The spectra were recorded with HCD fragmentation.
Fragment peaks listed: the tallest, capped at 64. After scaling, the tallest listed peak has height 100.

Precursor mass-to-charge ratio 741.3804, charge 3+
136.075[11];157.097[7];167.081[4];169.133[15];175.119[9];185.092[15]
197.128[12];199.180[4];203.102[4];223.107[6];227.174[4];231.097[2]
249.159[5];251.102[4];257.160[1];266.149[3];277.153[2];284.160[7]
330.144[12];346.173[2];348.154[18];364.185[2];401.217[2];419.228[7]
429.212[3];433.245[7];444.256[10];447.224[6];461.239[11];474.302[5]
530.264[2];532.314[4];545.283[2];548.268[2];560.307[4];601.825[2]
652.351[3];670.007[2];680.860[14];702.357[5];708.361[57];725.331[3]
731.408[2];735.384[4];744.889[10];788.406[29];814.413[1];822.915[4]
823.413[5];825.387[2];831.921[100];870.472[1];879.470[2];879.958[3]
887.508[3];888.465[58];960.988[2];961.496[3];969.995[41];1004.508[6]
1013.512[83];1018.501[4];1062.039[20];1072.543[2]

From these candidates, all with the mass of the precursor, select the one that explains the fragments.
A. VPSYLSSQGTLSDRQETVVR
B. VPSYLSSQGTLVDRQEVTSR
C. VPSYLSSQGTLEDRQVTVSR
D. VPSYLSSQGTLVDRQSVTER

A
The b and y ions that match come to 20 for A, 16 for B, 16 for C and 16 for D.

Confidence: 99%
Annotation:
* 175.119 = y1
* 474.302 = y4
* 731.408 = y6
* 887.508 = y7
* 444.256 = y7++
* 545.283 = y9++
* 601.825 = y10++
* 652.351 = y11++
* 680.860 = y12++
* 744.889 = y13++
* 788.406 = y14++
* 831.921 = y15++
* 888.465 = y16++
* 969.995 = y17++
* 1013.512 = y18++
* 1062.039 = y19++
* 708.361 = y19+++
* 197.128 = b2
* 284.160 = b3
* 447.224 = b4
* 560.307 = b5
* 257.160 = y2-NH3
* 870.472 = y7-NH3
* 1072.543 = y9-NH3
* 822.915 = y15-H2O++
* 823.413 = y15-NH3++
* 879.958 = y16-NH3++
* 960.988 = y17-H2O++
* 1004.508 = y18-H2O++
* 266.149 = b3-H2O
* 429.212 = b4-H2O
* 169.133 = a2
* 419.228 = a4
* 532.314 = a5
* 735.384 = precursor-H2O+++
* 157.097 = int PS-CO
* 167.081 = int PS-H2O
* 185.092 = int PS
* 203.102 = int ET-CO
* 223.107 = int SY-CO
* 231.097 = int ET
* 249.159 = int YL-CO
* 251.102 = int SY
* 277.153 = int YL
* 330.144 = int PSY-H2O
* 346.173 = int SYL-H2O
* 348.154 = int PSY
* 364.185 = int SYL
* 461.239 = int PSYL
* 548.268 = int PSYLS
* 136.075 = immonium Y
* 961.496 = y17-H2O++ iso1